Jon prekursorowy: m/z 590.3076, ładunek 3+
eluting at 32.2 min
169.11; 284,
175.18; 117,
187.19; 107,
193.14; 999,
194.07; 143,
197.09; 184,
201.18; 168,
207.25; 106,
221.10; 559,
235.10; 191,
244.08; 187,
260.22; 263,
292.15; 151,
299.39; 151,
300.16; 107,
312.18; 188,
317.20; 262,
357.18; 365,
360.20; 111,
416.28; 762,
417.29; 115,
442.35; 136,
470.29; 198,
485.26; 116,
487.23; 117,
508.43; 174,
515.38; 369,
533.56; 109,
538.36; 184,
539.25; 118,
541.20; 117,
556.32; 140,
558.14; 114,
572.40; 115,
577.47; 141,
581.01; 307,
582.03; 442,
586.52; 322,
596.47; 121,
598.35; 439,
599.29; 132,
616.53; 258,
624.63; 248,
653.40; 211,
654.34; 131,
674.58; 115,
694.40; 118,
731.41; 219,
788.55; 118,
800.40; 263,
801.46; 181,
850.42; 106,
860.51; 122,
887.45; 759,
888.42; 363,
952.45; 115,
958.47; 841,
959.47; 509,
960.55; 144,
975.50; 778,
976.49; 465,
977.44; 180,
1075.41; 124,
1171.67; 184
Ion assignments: 175.18: y1+ +R | 317.20: y3+ +AA | 416.28: y4+ +V | 515.38: y5+ +V | 616.53: y6+ +T | 731.41: y7+ +D | 860.51: y8+ +E | 975.50: y9+ +D | 1171.67: y11+ +PV | 586.52: y11++ | 357.18: b4+ | 470.29: b5+ +L | 598.35: b6+ +Q | 201.18: a2+ | 577.47: b11++ or y11-H2O++ | 417.29: y4+ iso1 | 599.29: b6+ iso1 | 976.49: y9+ iso1
First choice: IDAGLQPVDEDTVVAAR (0.99)
Modified residues: none
Calculated mass: 1767.9003 Da
Intensity explained: 34%
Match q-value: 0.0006

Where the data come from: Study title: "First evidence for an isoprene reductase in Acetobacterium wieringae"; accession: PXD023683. Sample details: organism: enrichment culture (Acetobacterium wieringae and Comamonas sp.); material: cells; medium: H2/bicarbonate minimal medium; treatment: no isoprene; time: 10 days. The proteins were cleaved with trypsin. Peptides were fragmented with HCD and the spectra were recorded on Orbitrap Fusion Lumos. The fragment scans are low resolution (about ±0.5 m/z).